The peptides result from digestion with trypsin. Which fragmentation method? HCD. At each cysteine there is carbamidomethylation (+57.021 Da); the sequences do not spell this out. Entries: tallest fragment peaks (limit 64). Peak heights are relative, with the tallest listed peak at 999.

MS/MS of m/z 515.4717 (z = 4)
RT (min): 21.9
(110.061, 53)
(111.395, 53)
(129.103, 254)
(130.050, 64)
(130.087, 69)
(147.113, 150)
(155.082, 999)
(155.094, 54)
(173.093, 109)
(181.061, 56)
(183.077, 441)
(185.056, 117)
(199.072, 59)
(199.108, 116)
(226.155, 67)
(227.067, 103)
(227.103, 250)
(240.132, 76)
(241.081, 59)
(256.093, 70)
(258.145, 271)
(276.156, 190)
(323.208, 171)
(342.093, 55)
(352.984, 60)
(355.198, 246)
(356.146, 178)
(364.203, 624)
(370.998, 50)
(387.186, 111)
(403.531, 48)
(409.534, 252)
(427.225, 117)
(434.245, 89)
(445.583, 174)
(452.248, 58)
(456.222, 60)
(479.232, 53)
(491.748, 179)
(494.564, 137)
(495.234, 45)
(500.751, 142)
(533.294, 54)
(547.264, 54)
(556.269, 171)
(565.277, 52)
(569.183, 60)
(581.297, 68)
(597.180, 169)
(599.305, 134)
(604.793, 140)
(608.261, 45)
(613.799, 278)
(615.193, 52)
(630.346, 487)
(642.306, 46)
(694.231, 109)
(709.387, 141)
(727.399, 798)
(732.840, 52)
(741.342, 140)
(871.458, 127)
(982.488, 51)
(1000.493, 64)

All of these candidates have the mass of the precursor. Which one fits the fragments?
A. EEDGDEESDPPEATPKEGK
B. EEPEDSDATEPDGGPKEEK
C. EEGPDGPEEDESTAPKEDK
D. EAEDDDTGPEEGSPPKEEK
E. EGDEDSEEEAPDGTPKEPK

D, sequence EAEDDDTGPEEGSPPKEEK. b and y ions with a match: 1 for A, 5 for B, 1 for C, 13 for D and 2 for E.

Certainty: confident
Interpreted peaks: y1-H2O at 129.10; y1-NH3 at 130.09; y1 at 147.11; internal-GP at 155.08; a2 at 173.09; b2-H2O at 183.08; internal-PE-CO at 199.11; internal-PK at 226.16; internal-PE at 227.10; y2-H2O at 258.15; y2 at 276.16; internal-PPK at 323.21; y6-H2O^2 at 355.20; internal-PEE at 356.15; y6^2 at 364.20; y3-H2O at 387.19; y11^3 at 409.53; y8-H2O^2 at 427.23; internal-PPKE at 452.25; y9-H2O^2 at 491.75; y9^2 at 500.75; y4 at 533.29; y10-H2O^2 at 556.27; y10^2 at 565.28; internal-PPKEE at 581.30; y11-H2O^2 at 604.79; y11^2 at 613.80; y5 at 630.35; y12^2 at 642.31; y6-H2O at 709.39; y6 at 727.40; y14-H2O^2 at 741.34; y8 at 871.46; y9-H2O at 982.49; y9 at 1000.49